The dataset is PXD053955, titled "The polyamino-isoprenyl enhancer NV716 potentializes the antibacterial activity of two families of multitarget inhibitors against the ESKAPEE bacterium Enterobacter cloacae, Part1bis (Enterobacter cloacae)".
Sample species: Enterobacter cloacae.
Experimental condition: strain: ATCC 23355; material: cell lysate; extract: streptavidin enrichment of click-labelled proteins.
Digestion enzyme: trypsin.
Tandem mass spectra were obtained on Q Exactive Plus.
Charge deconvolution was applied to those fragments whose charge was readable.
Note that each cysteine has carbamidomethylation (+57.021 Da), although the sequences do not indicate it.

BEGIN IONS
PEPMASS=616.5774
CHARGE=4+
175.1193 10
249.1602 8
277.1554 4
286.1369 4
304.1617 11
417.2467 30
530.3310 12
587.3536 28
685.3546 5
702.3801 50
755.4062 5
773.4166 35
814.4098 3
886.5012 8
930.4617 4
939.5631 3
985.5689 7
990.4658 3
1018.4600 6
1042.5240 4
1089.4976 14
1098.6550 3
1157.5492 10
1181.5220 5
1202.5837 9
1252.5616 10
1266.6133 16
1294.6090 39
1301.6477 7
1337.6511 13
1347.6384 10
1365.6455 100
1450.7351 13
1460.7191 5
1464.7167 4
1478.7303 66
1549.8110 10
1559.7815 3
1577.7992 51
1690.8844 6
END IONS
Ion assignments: 175.1193 y1; 249.1602 a2; 277.1554 b2; 304.1617 y2; 417.2467 y3; 530.3310 y4; 587.3536 y5; 685.3546 y6-NH3; 702.3801 y6; 755.4062 y7-H2O; 773.4166 y7; 814.4098 b7; 886.5012 y8; 930.4617 b17-NH3^2+; 985.5689 y9; 1042.5240 b9; 1098.6550 y10; 1157.5492 b10; 1266.6133 a11; 1294.6090 b11; 1337.6511 a12; 1347.6384 b12-H2O; 1365.6455 b12; 1450.7351 a13; 1460.7191 b13-H2O; 1478.7303 b13; 1549.8110 a14; 1559.7815 b14-H2O; 1577.7992 b14; 1690.8844 b15
Rank 1: IYTGHEILDDHAIVIAN[Deamidated]GLIER
ID confidence: 99%
Close rivals: none
PTMs: deamidation on N17
Molecular formula: C110H175N29O35
Mass error: -0.0 ppm
Share of listed intensity explained: 90%
Bond coverage: 15 of 21
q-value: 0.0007
Precursor neutral mass: 2462.280 Da